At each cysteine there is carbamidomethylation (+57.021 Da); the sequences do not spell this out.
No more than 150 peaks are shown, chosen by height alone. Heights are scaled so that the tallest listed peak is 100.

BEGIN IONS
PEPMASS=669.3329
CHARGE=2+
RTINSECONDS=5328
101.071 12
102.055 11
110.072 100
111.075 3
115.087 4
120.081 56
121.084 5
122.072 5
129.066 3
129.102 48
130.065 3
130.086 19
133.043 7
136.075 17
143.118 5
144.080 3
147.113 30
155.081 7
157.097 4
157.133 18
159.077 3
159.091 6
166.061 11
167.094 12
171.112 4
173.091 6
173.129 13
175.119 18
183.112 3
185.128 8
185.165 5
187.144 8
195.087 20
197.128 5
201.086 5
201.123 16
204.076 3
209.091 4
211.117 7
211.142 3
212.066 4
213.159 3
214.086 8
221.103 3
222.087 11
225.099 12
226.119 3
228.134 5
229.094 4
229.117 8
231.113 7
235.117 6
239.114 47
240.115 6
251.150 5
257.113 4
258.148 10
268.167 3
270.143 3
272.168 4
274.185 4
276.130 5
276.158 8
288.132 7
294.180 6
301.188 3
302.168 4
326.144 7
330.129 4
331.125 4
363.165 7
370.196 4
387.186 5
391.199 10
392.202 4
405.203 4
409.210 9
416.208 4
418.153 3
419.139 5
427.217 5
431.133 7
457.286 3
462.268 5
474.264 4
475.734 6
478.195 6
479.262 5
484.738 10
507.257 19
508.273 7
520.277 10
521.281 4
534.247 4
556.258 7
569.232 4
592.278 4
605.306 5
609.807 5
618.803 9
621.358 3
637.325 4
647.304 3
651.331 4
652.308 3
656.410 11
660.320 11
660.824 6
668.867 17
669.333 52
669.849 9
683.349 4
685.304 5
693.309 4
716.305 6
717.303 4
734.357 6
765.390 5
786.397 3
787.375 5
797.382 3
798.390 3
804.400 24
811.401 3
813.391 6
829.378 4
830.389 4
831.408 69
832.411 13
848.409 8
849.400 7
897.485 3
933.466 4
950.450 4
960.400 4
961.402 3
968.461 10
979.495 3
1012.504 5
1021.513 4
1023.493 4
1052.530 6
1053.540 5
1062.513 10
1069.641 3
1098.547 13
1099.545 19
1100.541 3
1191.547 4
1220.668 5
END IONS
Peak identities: 147.113 = y1+ | 276.158 = y2+ | 734.357 = y6+ | 831.408 = y7+ | 416.208 = y7++ | 968.461 = y8+ | 484.738 = y8++ | 257.113 = b2+ | 370.196 = b3+ | 507.257 = b4+ | 933.466 = b8+ | 1062.513 = b9+ | 1191.547 = b10+ | 129.102 = y1-H2O+ | 130.086 = y1-NH3+ | 258.148 = y2-H2O+ | 387.186 = y3-H2O+ | 813.391 = y7-H2O+ | 950.450 = y8-H2O+ | 475.734 = y8-H2O++ | 229.117 = a2+ | 479.262 = a4+ | 660.320 = precursor-H2O++ | 669.333 = precursor++ | 427.217 = internal-PSLE | 556.258 = internal-PSLEE | 685.304 = internal-PSLEEE | 102.055 = immonium E | 110.072 = immonium H | 111.075 = immonium H M+1 | 660.824 = precursor-H2O++ M+1 | 832.411 = y7+ M+1
Call: (fo)-DLLHPSLEEEK
Reliability: medium, 75%
Other candidates: none of these, very low, 25%
Neutral mass: 1336.651 Da

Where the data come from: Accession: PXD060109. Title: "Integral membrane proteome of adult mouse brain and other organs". Source organism: Mus musculus. Label-free quantitative proteomics of integral membrane fractions from brain and other organs of adult wild-type mice, used to compare the abundance of calcium transport systems (PMCA, NCX, SERCA) across tissues. There is one run per tissue. Experimental condition: genotype: wild type; material: spleen; extract: integral membrane fraction (carbonate-extracted); time: adult. Cleavage enzyme: trypsin.